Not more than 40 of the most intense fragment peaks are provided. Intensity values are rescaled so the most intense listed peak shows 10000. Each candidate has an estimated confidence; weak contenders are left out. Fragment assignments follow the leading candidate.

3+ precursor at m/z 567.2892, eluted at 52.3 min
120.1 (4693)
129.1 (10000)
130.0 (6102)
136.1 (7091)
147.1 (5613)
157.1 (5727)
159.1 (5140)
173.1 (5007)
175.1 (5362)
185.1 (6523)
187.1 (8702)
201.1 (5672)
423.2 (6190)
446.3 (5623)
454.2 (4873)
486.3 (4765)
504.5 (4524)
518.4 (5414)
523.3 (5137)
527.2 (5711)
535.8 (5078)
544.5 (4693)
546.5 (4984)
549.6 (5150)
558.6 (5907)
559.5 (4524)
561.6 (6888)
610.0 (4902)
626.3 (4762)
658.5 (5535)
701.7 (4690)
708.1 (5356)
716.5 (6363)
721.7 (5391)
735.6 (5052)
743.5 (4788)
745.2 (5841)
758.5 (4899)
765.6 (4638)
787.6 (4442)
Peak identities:
a1+ or y1-H2O+ 129.1
y1+ 147.1
b3++ 173.1
b11++ 626.3
b6+ 708.1
Top hit: RSTICM(+15.99)SLQQSSKSK, 0.70
Measured neutral mass: 1698.846 Da

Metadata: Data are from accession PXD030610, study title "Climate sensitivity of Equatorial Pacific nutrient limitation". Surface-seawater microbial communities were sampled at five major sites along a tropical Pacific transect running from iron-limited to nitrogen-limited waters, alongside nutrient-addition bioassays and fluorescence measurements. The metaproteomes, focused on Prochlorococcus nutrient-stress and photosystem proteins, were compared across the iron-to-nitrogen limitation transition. The sample: organism: marine plankton community; material: filtered near-surface seawater particles. Proteolysis: trypsin. How were the spectra acquired? On Orbitrap Fusion, using HCD. Fragment tolerance: 0.5 m/z.